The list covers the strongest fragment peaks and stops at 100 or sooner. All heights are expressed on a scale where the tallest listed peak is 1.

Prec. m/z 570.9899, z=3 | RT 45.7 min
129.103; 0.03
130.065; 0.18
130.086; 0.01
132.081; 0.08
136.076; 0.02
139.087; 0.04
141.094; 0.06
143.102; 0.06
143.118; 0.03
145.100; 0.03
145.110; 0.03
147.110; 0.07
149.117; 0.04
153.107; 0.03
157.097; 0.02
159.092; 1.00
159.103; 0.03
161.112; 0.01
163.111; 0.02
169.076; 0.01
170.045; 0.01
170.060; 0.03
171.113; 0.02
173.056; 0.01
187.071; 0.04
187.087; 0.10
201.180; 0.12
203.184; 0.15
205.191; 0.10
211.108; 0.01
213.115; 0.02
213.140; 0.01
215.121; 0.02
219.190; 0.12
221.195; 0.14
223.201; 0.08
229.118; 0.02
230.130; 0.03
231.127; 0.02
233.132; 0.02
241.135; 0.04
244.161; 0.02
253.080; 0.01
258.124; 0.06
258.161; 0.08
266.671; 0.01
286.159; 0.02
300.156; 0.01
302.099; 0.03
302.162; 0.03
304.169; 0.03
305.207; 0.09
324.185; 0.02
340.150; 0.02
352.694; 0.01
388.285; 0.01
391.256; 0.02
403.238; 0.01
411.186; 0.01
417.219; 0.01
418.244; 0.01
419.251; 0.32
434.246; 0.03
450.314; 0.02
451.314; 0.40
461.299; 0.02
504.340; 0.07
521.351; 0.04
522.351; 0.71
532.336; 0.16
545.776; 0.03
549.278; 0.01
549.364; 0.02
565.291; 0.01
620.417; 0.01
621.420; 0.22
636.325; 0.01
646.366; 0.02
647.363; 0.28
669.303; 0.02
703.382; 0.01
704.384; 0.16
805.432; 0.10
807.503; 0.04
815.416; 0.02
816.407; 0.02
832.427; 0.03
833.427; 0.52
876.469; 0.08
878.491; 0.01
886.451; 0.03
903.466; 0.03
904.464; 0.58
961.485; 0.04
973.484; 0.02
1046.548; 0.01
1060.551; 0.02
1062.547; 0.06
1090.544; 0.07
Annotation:
* 451.31 = y1
* 522.35 = y2
* 621.42 = y3
* 807.50 = y4
* 419.25 = b1
* 532.34 = b2
* 647.36 = b3
* 704.38 = b4
* 833.43 = b5
* 904.46 = b6
* 1090.54 = b7
* 815.42 = b5-H2O
* 816.41 = b5-NH3
* 886.45 = b6-H2O
* 391.26 = a1
* 504.34 = a2
* 805.43 = a5
* 876.47 = a6
* 1062.55 = a7
* 143.12 = internal VA-CO
* 171.11 = internal VA
* 173.06 = internal DG
* 187.07 = internal GE
* 229.12 = internal ID
* 230.13 = internal AW-CO
* 258.12 = internal AW
* 302.10 = internal DGE
* 159.09 = imm. W
Peptide candidates: {"(itraq8)-NIDGEAWVAK(itraq8)": "99%"}
Theoretical neutral mass: 1709.9562 Da
Backbone bonds with an ion: 9 of 9
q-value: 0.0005
Stretches of unproven order: none

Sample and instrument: Organism(s): Sus scrofa domesticus. Experimental condition: run type: fraction series; strain: Duroc x Landrace x Large White crossbred; material: longissimus dorsi skeletal muscle; multiplexed diets: control (1.31% lysine), lysine deficiency (0.83% lysine), lysine rescue, pooled reference; fraction: 10. The protease here was trypsin. Acquisition: HCD on Orbitrap Fusion.